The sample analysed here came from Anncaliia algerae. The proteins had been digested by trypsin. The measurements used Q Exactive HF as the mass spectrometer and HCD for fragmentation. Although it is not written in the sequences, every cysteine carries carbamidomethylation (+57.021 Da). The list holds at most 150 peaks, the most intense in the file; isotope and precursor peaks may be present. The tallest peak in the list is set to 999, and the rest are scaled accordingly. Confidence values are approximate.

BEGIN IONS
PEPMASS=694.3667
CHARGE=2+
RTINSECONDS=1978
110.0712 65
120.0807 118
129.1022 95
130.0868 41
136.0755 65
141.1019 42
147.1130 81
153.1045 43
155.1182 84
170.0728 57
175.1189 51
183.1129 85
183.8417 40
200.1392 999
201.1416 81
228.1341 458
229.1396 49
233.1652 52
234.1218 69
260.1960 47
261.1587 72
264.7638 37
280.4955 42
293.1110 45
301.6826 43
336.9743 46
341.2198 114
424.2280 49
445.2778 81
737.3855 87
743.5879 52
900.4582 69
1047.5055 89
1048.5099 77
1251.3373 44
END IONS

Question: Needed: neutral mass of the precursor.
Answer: M = (m/z − 1.00728) × 2 = 1386.719 Da.

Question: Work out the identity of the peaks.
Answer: 147.1130 y1, 260.1960 y2, 445.2778 y4, 737.3855 y6, 900.4582 y7, 1047.5055 y8, 228.1341 b2, 341.2198 b3, 129.1022 y1-H2O, 130.0868 y1-NH3, 200.1392 a2, 233.1652 internal IF-CO, 261.1587 internal IF, 293.1110 internal YE, 120.0807 imm(F), 136.0755 imm(Y), 201.1416 a2 M+1, 229.1396 b2 M+1, 1048.5099 y8 M+1

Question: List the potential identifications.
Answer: NIIFYYENALK
Reliability: near certain

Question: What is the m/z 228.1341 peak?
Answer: Identity of m/z 228.1341: b2 - the first 2 residues (NI), charge 1+.

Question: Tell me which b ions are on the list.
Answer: b2 and b3.